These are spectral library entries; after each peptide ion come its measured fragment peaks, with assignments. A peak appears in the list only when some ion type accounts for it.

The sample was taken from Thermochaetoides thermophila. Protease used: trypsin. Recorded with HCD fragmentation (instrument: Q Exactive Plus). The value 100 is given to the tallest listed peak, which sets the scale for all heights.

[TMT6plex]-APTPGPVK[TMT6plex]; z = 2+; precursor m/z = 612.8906
230.170	68	tag ion
273.212	32	a1
301.207	77	b1
363.739	24	y5²⁺
376.275	37	y1
398.259	4	b2
471.313	8	a3
499.307	26	b3
572.398	15	y3
603.888	5	precursor-H2O²⁺
629.418	13	y4
653.382	8	b5
726.472	100	y5
821.510	5	a7
827.518	9	y6
849.503	8	b7
906.561	4	y7-H2O
924.572	79	y7
Confidence: 99%